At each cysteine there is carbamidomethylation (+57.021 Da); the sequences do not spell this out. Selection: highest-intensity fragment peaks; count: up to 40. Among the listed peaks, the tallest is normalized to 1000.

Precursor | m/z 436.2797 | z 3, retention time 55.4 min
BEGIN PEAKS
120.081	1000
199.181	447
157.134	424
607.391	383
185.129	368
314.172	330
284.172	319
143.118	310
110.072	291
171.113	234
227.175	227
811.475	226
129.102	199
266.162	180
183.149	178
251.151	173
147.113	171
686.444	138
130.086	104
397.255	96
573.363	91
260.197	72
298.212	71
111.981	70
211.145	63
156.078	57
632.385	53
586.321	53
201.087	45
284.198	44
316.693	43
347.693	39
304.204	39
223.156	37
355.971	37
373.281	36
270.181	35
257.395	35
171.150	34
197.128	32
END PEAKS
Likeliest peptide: IIAVVGFPILHK
Estimated confidence: 0.99
Mods: none | Elemental formula: C65H107N15O13 | Precursor mass error: -0.0 ppm | Backbone bonds with an ion: 7 of 11 | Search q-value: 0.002 | Neutral mass: 1305.817 Da | Residues whose order the peaks leave open: G6-F7, P8-I9
Identified fragments: {"110.072": "imm(H)", "120.081": "imm(F)", "129.102": "y1-H2O", "130.086": "y1-NH3", "143.118": "int AV-CO", "147.113": "y1", "157.134": "int IA-CO", "171.113": "int AV", "183.149": "int PI-CO", "185.129": "int IA", "199.181": "a2", "211.145": "int PI", "223.156": "int LH-CO", "227.175": "b2", "251.151": "int LH", "266.162": "y2-H2O", "270.181": "int AVV", "284.172": "y2", "284.198": "int IAV", "298.212": "b3", "397.255": "y3", "607.391": "y5", "811.475": "y7"}

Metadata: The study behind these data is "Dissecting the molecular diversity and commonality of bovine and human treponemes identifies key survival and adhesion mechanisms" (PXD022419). The protein sample was treated with trypsin for digestion. Source instrument: Q Exactive.